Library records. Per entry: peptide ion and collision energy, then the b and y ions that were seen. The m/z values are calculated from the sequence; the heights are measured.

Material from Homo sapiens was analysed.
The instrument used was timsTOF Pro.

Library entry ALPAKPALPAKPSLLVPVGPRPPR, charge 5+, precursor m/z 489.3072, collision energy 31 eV
369.224	100	y3
438.264	55	y8(2+)
487.798	47	y9(2+)
544.340	57	y10(2+)
578.366	51	b6
600.882	70	y11(2+)
622.378	40	y5
644.398	75	y12(2+)
649.403	31	b7
679.400	25	y6
692.925	78	y13(2+)
756.972	48	y14(2+)
778.468	35	y7
792.491	54	y15(2+)
841.017	23	y16(2+)
875.521	59	y8
974.589	33	y9
1045.652	22	y20(2+)
1384.842	30	y13

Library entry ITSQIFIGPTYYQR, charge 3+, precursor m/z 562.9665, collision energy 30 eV
215.139	21	b2
303.178	24	y2
315.156	32	y4(2+)
414.206	57	y6(2+)
430.230	70	b4
442.717	22	y7(2+)
466.241	46	y3
499.259	19	y8(2+)
543.314	46	b5
629.304	100	y4
629.335	8	y10(2+)
690.382	35	b6
730.352	44	y5
803.466	10	b7
827.405	72	y6
860.488	9	b8
884.426	41	y7
997.510	18	y8
1144.579	12	y9

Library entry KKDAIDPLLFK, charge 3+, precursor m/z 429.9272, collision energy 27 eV
257.197	52	b2
294.181	28	y2
309.205	51	y5(2+)
372.224	11	b3
407.265	57	y3
443.261	65	b4
520.349	100	y4
556.345	30	b5
617.402	35	y5
671.372	40	b6
732.429	24	y6

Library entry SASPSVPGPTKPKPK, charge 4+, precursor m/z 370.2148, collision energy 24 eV
398.258	100	y7(2+)
430.193	38	b5
469.313	45	y4
597.408	66	y5
698.456	39	y6
852.530	39	y8

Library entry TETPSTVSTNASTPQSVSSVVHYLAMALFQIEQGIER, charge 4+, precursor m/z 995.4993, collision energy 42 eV
231.098	100	b2
602.326	44	y5
617.278	89	b6
716.346	66	b7
731.368	37	y6
844.452	9	y7
1099.532	9	b22(2+)
1102.580	57	y19(2+)
1119.579	49	y9
1232.663	37	y10
1273.125	56	b25(2+)
1338.645	73	b26(2+)